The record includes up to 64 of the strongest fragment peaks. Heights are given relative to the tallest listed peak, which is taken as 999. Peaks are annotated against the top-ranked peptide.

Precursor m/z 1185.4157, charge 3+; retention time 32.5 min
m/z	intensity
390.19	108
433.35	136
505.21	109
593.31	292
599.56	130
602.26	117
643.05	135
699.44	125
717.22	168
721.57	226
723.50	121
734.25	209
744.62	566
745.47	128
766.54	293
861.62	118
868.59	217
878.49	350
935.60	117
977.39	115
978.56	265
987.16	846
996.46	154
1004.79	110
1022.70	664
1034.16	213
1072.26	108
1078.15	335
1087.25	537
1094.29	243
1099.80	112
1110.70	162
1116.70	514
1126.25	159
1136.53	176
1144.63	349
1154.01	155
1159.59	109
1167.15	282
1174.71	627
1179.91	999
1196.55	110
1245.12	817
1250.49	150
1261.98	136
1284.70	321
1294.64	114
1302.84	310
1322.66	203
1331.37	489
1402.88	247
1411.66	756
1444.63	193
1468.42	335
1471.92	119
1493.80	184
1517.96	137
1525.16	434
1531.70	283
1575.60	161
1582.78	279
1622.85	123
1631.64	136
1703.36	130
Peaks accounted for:
y4: 433.35
y5 +C[+57.0215]: 593.31
y6 +K: 721.57
y7 +F: 868.59
y8 +Q: 996.46
y9 +N: 1110.70
y10++ +S: 599.56
y11 +S: 1284.70
y11++: 643.05
y12 +C[+57.0215]: 1444.63
y13 +S: 1531.70
y13++: 766.54
y15++ +SH: 878.49
y17++ +GC[+57.0215]: 987.16
y18++ +A: 1022.70
y19++ +E: 1087.25
y20++ +D: 1144.63
y22++ +NS: 1245.12
y23++ +D: 1302.84
y24++ +G: 1331.37
y26++ +DC[+57.0215]: 1468.42
b3 +C[+57.0215]DN: 390.19
b4 +D: 505.21
b6 +ND: 734.25
y19-H2O++: 1078.15
b5-NH3: 602.26
b6-NH3: 717.22
b11-NH3: 1250.49
y8-H2O or y17-NH3++: 978.56
Peptide: C[+57.0215]DNDNDC[+57.0215]GDNSDEAGC[+57.0215]SHSC[+57.0215]SSNQFKC[+57.0215]NSGR, 99%
PTMs: carbamidomethylation on C1, carbamidomethylation on C7, carbamidomethylation on C16, carbamidomethylation on C20 and carbamidomethylation on C27; Chemical formula: C129H196N48O61S5; Calculated monoisotopic mass: 3553.2314 Da; Error: -1.7 ppm; From protein: Prolow-density lipoprotein receptor-related protein 1 isoform X1 (LRP1, A0A6J0SDP0); Protein positions: 1073-1103; Protein's organism: Pogona vitticeps; Residues the ladder does not order: C1-N3, N10-S11, G15-C16, S17-H18, N28-R31

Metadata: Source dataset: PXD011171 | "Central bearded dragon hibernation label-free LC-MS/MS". Species: Pogona vitticeps. The study profiles transcriptome and proteome changes across the hibernation season in a reptile, the central bearded dragon. Brain, heart and skeletal muscle were taken from three male animals per time point; proteomics compared late hibernation with 2 months post-arousal using label-free quantification. Digested with trypsin. Acquisition was done on Orbitrap Fusion Lumos. Fragments were measured at unit resolution, so match them within 0.5 m/z.